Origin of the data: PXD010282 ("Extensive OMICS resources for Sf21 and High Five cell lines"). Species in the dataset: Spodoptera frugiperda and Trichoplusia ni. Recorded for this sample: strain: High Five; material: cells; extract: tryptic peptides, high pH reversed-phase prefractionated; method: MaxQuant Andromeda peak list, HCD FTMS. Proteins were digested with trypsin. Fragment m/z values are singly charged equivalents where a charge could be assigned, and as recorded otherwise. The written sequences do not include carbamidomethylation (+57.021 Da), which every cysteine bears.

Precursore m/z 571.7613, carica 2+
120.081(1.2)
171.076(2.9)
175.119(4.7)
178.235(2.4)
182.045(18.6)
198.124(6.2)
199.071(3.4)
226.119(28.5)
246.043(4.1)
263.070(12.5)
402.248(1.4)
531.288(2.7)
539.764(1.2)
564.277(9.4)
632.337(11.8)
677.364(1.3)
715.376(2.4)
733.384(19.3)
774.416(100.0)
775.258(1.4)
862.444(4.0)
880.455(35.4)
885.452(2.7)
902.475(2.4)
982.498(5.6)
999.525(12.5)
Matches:
1) DM(+15.99)FTTENIR (very strong, 99%)
PTMs: oxidation on M2
Formula: C47H75N13O18S
Calculated monoisotopic mass: 1141.5074 Da
Error: +0.6 ppm
Explained intensity: 34%
Cleavages seen: 6 of 8
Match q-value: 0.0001
Neutral mass: 1141.508 Da
Ions assigned: 120.081 is imm(F) | 175.119 is y1 | 199.071 is b2-CH4SO | 263.070 is b2 | 402.248 is y3 | 531.288 is y4 | 539.764 is p-CH4SO²⁺ | 632.337 is y5 | 715.376 is y6-H2O | 733.384 is y6 | 862.444 is y7-H2O | 880.455 is y7